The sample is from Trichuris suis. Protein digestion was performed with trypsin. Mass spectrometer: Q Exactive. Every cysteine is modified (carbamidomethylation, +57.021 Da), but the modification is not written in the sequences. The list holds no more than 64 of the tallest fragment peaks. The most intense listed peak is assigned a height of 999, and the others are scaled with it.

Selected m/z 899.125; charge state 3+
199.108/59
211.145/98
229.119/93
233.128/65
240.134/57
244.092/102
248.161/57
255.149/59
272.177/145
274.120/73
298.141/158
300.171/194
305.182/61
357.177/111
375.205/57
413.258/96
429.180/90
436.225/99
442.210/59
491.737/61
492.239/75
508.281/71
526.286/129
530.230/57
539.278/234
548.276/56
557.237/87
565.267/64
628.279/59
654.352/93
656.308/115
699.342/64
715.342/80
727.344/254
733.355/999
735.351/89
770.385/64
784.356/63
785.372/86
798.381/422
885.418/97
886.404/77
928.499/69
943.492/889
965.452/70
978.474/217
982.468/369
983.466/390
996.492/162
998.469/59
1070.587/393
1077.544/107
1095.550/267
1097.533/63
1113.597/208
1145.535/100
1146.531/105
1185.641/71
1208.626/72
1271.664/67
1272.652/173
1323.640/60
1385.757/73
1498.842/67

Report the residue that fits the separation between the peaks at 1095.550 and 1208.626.
The interval measures 113.076 and matches leucine or isoleucine (L/I), residue mass 113.084.

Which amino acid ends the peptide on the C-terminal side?
K (lysine).

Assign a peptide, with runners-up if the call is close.
APALCDVAPTVLDQMGLPIPAEMTGK (0.99)

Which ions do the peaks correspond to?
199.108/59 [int(PT)]
211.145/98 [int(LP)]
229.119/93 [int(LD)]
233.128/65 [unassigned]
240.134/57 [b3+]
244.092/102 [int(DQ)]
248.161/57 [unassigned]
255.149/59 [unassigned]
272.177/145 [unassigned]
274.120/73 [int(LC)]
298.141/158 [int(PAE)]
300.171/194 [unassigned]
305.182/61 [y3+]
357.177/111 [int(LDQ)]
375.205/57 [unassigned]
413.258/96 [unassigned]
429.180/90 [int(PAEM)]
436.225/99 [y4+]
442.210/59 [int(PALC)]
491.737/61 [unassigned]
492.239/75 [unassigned]
508.281/71 [unassigned]
526.286/129 [int(PTVLD)]
530.230/57 [int(PAEMT)]
539.278/234 [unassigned]
548.276/56 [unassigned]
557.237/87 [int(PALCD)]
565.267/64 [y5+]
628.279/59 [b6+]
654.352/93 [unassigned]
656.308/115 [int(PALCDV)]
699.342/64 [unassigned]
715.342/80 [y7-H2O+]
727.344/254 [b7+]
733.355/999 [y7+]
735.351/89 [unassigned]
770.385/64 [a8+]
784.356/63 [unassigned]
785.372/86 [unassigned]
798.381/422 [b8+]
885.418/97 [unassigned]
886.404/77 [unassigned]
928.499/69 [unassigned]
943.492/889 [y9+]
965.452/70 [unassigned]
978.474/217 [b10-H2O+]
982.468/369 [unassigned]
983.466/390 [unassigned]
996.492/162 [unassigned]
998.469/59 [unassigned]
1070.587/393 [unassigned]
1077.544/107 [b11-H2O+]
1095.550/267 [b11+]
1097.533/63 [unassigned]
1113.597/208 [y11+]
1145.535/100 [unassigned]
1146.531/105 [unassigned]
1185.641/71 [unassigned]
1208.626/72 [b12+]
1271.664/67 [unassigned]
1272.652/173 [unassigned]
1323.640/60 [unassigned]
1385.757/73 [unassigned]
1498.842/67 [unassigned]

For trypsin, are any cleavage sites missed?
Missed cleavages: none.

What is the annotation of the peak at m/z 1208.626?
Peak m/z 1208.626 -> b12+: the first 12 residues (APALCDVAPTVL), charge 1+.

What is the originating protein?
phosphoglycerate mutase (2,3-diphosphoglycerate-independent) (M513_06994, A0A085M4K3), residues 497 to 522 (not unique: other genes encoding it, 1).